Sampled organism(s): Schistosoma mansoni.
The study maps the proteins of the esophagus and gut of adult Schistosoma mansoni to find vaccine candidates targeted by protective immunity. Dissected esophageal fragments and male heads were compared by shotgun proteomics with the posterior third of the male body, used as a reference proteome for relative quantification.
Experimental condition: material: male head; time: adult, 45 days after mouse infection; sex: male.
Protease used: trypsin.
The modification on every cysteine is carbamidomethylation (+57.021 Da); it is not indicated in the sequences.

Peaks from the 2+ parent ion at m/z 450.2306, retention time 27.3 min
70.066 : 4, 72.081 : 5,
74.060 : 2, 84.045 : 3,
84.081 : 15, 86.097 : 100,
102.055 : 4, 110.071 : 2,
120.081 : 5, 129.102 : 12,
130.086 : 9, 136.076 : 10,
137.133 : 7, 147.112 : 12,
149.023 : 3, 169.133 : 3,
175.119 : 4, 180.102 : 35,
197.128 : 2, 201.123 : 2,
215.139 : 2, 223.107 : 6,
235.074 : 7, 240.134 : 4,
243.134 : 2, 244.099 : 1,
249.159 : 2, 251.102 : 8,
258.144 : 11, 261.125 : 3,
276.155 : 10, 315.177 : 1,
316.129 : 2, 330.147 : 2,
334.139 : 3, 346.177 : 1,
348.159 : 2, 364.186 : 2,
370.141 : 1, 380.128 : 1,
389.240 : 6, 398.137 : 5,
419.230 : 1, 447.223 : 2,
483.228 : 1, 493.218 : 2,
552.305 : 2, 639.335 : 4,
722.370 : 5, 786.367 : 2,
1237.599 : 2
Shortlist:
* IM(ox)SYIEK: confident
Formula: C40H66N8O13S; Intensity explained: 73%; Bonds covered: 6 of 6; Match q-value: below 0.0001; Order not fixed by the main ion series: none
Fragment annotation: 147.112 y1; 276.155 y2; 389.240 y3; 552.305 y4; 639.335 y5; 786.367 y6; 261.125 b2; 348.159 b3; 129.102 y1-H2O; 130.086 y1-NH3; 258.144 y2-H2O; 722.370 y6-CH4SO; 197.128 b2-CH4SO; 330.147 b3-H2O; 447.223 b4-CH4SO; 215.139 internal IE-CO; 223.107 internal SY-CO; 235.074 internal M(ox)S; 243.134 internal IE; 251.102 internal SY; 346.177 internal SYI-H2O; 364.186 internal SYI; 380.128 internal M(ox)SY-H2O; 398.137 internal M(ox)SY; 84.045 Imm-E-H2O; 84.081 Imm-K-NH3; 86.097 Imm-L/I; 102.055 Imm-E; 136.076 Imm-Y